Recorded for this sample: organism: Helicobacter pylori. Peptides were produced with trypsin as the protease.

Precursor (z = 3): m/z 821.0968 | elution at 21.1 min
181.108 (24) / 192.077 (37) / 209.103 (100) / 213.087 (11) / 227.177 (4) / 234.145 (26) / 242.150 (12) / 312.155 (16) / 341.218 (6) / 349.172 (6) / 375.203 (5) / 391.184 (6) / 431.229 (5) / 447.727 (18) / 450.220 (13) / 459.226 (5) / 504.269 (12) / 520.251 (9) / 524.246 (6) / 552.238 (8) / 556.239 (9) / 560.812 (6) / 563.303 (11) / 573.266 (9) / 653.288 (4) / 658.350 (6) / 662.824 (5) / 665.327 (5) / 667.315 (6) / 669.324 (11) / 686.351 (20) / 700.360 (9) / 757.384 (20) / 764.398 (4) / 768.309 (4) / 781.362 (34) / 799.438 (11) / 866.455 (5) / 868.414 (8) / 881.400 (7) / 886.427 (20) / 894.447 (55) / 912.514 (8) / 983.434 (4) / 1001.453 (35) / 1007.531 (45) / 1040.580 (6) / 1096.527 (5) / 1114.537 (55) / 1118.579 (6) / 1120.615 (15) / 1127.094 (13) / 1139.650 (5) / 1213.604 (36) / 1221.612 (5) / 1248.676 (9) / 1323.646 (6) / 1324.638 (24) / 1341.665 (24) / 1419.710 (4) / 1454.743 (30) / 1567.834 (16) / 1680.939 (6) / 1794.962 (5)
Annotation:
m/z 234.145: y2 +SK
m/z 349.172: y3 +D
m/z 450.220: y4 +T
m/z 563.303: y5 +L
m/z 700.360: y6 +H
m/z 757.384: y7 +G
m/z 886.427: y8 +E
m/z 1001.453: y9 +D
m/z 1114.537: y10 +L
m/z 1213.604: y11 +V
m/z 1341.665: y12 +Q
m/z 1454.743: y13 +L
m/z 1567.834: y14 +L
m/z 1794.962: y16 +NL
m/z 1127.094: y20++
m/z 209.103: b2 +AH
m/z 520.251: b5 +PDV
m/z 667.315: b6 +F
m/z 781.362: b7 +N
m/z 391.184: b7++
m/z 894.447: b8 +L
m/z 447.727: b8++
m/z 1007.531: b9 +L
m/z 504.269: b9++
m/z 1120.615: b10 +L
m/z 560.812: b10++
m/z 1248.676: b11 +Q
m/z 868.414: y8-H2O
m/z 983.434: y9-H2O
m/z 1096.527: y10-H2O
m/z 1323.646: y12-H2O
m/z 1324.638: y12-NH3
m/z 662.824: y12-NH3++
m/z 1118.579: y20-NH3++
m/z 181.108: a2
m/z 866.455: a8
m/z 213.087: int(PD)
m/z 227.177: int(LL)
m/z 242.150: int(LQ)
m/z 312.155: int(PDV)
m/z 341.218: int(NLL)
m/z 375.203: int(FNL)
m/z 459.226: int(PDVF)
m/z 573.266: int(PDVFN)
m/z 686.351: int(PDVFNL)
Sequence: AHPDVFNLLLQVLDEGHLTDSK
Conf.: very high, 99%
PTMs: none | Molecular formula: C110H173N29O35 | Calculated monoisotopic mass: 2460.2649 Da | Error: +1.5 ppm | Backbone bonds with an ion: 17 of 21 | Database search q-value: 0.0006 | Protein's organism: Helicobacter pylori | Order not fixed by the main ion series: A1-H2, P3-V5, S21-K22